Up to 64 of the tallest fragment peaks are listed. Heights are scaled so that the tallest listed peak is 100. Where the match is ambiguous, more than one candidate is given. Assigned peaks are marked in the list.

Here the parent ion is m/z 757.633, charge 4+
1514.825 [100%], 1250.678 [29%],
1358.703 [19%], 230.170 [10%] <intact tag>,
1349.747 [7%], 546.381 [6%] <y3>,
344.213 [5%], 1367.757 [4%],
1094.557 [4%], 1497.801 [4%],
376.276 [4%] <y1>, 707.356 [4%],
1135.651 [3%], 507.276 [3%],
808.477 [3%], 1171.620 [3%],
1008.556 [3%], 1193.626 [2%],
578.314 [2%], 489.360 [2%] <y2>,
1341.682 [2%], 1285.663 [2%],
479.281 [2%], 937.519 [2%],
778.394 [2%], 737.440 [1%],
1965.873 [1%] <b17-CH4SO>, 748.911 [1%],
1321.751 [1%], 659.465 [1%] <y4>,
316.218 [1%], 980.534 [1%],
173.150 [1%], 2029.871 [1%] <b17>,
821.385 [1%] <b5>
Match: [TMT6plex]-AC[Carbamidomethyl]C[Carbamidomethyl]SLGGEQGQPVHM[Oxidation]GDPELLGIK[TMT6plex]
Estimated probability: 90%
Mods: a TMT 6/10/11-plex tag on the N-terminus, carbamidomethylation on C2, carbamidomethylation on C3, oxidation on M15 and a TMT 6/10/11-plex tag on K24 | Elemental formula: C122[13C]8H213N33[15N]2O41S3 | Monoisotopic mass: 3026.5029 Da | Protein: D-glutamate cyclase, mitochondrial (DGLUCY, Q7Z3D6) | Location: 180-203 | Neutral mass: 3026.503 Da | Order taken from the database: A1-L5, G6-D17, P18-L20

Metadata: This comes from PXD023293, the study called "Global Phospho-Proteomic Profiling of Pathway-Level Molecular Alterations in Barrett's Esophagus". Sampled organism(s): Homo sapiens. Experimental condition: material: esophageal biopsy; multiplexed: Barrett's esophagus, paired adjacent normal and non-Barrett's control biopsies. Proteolysis was carried out with trypsin. Note that the instrument was Q Exactive HF-X. Fragment m/z values are singly charged equivalents where a charge could be assigned, and as recorded otherwise.